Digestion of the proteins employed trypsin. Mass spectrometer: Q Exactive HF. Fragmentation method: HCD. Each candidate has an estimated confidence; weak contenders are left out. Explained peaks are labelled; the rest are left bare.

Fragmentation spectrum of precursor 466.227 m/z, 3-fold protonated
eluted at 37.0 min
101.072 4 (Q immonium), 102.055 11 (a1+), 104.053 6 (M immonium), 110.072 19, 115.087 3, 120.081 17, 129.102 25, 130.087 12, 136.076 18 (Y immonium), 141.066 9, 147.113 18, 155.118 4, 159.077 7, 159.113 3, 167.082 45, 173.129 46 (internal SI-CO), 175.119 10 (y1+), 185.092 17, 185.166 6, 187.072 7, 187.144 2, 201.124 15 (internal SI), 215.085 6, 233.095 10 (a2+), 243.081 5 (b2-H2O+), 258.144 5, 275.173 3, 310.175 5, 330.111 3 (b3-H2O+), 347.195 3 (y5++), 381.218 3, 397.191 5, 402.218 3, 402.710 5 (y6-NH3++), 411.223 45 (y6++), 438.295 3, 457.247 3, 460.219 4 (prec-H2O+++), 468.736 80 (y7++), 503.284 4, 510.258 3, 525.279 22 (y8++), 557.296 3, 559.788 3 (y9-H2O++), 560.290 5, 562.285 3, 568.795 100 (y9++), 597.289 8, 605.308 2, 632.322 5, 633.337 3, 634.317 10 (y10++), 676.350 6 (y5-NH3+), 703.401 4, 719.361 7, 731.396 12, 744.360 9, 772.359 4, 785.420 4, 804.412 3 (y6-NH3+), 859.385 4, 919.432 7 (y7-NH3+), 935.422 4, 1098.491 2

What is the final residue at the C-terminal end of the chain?
Arginine (R).

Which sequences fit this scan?
- EMSIDQARYQR (confidence 0.99)